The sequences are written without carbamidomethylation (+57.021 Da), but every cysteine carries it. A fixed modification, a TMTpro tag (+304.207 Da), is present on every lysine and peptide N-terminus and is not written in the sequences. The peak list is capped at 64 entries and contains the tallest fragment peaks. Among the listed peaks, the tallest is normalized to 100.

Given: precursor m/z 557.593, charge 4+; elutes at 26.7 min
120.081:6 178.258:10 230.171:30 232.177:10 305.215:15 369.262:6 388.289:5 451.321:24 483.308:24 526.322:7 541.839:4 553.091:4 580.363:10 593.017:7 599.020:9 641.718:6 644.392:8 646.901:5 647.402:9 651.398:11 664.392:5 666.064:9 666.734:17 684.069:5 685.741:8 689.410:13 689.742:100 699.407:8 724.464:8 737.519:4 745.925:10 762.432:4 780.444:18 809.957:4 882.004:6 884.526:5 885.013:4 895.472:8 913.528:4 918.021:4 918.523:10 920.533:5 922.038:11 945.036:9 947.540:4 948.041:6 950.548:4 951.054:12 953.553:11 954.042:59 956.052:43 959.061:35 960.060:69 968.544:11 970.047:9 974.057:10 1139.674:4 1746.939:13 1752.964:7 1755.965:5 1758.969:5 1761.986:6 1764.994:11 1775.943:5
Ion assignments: 451.321: y1 +K, 580.363: y2 +E, 651.398: y3 +A, 780.444: y4 +E, 895.472: y5 +D, 664.392: y6++ +K, 745.925: y7++ +Y, 737.519: b1 +K, 369.262: b1++, 724.464: b4++ +YKD, 483.308: b4+++, 526.322: b5+++ +E, 593.017: b7+++ +AE, 762.432: y4-H2O, 553.091: prec-H2O++++, 305.215: tag ion
Assignment: KYKDEAEK 0.99
Modifications: only the fixed ones; Calculated mass: 2226.3366 Da; Matched intensity: 20%; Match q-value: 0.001; Protein match: Nebulette (Nebl, B7ZCI2); Protein positions: 559-566; Taxon: Mus musculus

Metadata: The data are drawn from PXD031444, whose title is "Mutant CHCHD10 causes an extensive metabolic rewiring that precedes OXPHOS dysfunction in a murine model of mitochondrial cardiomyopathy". The sample analysed here came from Mus musculus. Conditions of this sample: material: heart. Proteins were cut into peptides with trypsin. Acquisition details: instrument Orbitrap Fusion Lumos, fragmentation HCD.